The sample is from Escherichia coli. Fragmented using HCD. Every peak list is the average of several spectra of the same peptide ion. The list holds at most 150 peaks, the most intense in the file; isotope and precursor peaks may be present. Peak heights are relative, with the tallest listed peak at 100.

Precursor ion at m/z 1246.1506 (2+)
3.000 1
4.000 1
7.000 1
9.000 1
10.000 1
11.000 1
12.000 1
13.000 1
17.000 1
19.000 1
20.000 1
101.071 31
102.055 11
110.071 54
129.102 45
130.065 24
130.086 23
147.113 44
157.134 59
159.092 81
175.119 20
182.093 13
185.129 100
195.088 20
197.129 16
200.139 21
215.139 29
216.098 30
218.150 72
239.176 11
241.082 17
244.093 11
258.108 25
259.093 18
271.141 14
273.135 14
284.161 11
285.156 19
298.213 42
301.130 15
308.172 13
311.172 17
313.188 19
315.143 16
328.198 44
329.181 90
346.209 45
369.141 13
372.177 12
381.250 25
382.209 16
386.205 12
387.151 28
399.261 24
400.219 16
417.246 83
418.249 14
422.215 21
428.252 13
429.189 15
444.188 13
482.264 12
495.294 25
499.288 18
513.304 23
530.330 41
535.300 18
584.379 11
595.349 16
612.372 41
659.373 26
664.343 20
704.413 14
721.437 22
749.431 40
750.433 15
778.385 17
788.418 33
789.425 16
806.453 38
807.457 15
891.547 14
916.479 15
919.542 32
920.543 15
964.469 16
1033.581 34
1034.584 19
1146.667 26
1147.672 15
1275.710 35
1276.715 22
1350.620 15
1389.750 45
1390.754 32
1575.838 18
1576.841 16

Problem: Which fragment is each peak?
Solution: 185.13 -> b2, 329.18 -> y3-NH3, 417.25 -> y4, 159.09 -> imm(W), 218.15 -> y2, 157.13 -> a2, 110.07 -> imm(H), 346.21 -> y3, 129.10 -> y1-H2O, 1389.75 -> b13, 147.11 -> y1, 328.20 -> y3-H2O, 298.21 -> b3, 530.33 -> y5, 612.37 -> b6, 749.43 -> b7, 806.45 -> b8, 1275.71 -> b12, 1033.58 -> b10, 788.42 -> y7, 919.54 -> b9, 1390.75 -> b13 13C, 101.07 -> imm(Q), 216.10 -> int(TN), 215.14 -> int(LT), 387.15 -> int(QEE), 1146.67 -> b11, 659.37 -> y6, 258.11 -> int(QE), 495.29 -> b5-H2O, 381.25 -> b4-H2O, 399.26 -> b4, 513.30 -> b5, 130.09 -> y1-NH3, 721.44 -> a7, 1276.72 -> b12 13C, 200.14 -> y2-H2O, 422.22 -> int(HGLN), 195.09 -> int(HG), 285.16 -> int(GLN), 1034.58 -> b10 13C, 313.19 -> int(LAQ), 259.09 -> int(EE), 1575.84 -> b14, 241.08 -> int(EE-H2O), 197.13 -> int(LT-H2O), 400.22 -> y4-NH3, 789.43 -> y7 13C, 595.35 -> b6-NH3, 315.14 -> int(WQ), 1576.84 -> b14 13C, 750.43 -> b7 13C, 916.48 -> y8, 807.46 -> b8 13C, 429.19 -> int(NWQ), 920.54 -> b9 13C, 1147.67 -> b11 13C, 301.13 -> int(NW), 273.14 -> int(NW-CO), 418.25 -> y4 13C, 271.14 -> int(AQA), 891.55 -> a9, 369.14 -> int(QEE-H2O), 444.19 -> int(WQE), 308.17 -> int(HGL), 428.25 -> int(LTNV), 372.18 -> int(EEL), 584.38 -> a6, 244.09 -> int(EN), 102.06 -> imm(E)

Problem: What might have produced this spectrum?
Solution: ALLTNVHGLNLENWQEELAQAK
Confidence in the match: 99%

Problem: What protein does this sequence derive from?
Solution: Bifunctional aspartokinase/homoserine dehydrogenase 1 (thrA, P00561), residues 508 to 529.